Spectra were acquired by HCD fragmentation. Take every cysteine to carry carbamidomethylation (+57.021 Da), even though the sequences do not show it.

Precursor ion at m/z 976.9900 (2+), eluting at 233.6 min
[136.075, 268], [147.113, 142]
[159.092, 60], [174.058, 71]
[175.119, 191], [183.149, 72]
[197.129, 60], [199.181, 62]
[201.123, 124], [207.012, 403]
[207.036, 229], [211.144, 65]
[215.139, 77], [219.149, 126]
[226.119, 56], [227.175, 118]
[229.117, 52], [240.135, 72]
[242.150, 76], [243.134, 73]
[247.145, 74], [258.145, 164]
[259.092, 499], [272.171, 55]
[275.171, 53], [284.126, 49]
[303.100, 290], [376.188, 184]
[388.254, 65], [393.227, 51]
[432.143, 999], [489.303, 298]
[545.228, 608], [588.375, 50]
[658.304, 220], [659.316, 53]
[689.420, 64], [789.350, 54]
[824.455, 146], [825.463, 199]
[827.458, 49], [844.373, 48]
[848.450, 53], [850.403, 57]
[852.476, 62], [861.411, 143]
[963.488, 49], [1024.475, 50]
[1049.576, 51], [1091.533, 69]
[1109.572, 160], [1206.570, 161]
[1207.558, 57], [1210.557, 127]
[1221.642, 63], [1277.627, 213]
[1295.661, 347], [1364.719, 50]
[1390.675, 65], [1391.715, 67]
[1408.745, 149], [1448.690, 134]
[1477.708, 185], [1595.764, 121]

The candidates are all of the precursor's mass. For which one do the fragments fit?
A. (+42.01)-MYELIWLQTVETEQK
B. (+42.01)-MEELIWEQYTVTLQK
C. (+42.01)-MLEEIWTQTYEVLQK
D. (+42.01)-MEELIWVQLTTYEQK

Choice B ((+42.01)-MEELIWEQYTVTLQK). Per candidate, the matched b and y ions number 4 for A, 15 for B, 9 for C and 10 for D.

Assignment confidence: secure
Assigned peaks:
Imm-Y: 136.075
y_1: 147.113
Imm-W: 159.092
b_1: 174.058
int(TL-H2O): 197.129
int(LI-CO): 199.181
int(TV): 201.123
int(TL): 215.139
int(LI): 227.175
int(LQ): 242.150
int(EL): 243.134
y_2-NH3: 258.145
int(EE): 259.092
y_2: 275.171
b_2: 303.100
y_3: 388.254
b_3: 432.143
y_4: 489.303
b_4: 545.228
y_5: 588.375
b_5: 658.304
y_6: 689.420
y_7: 852.476
y_9: 1109.572
y_10: 1295.661
y_11-NH3: 1391.715
y_11: 1408.745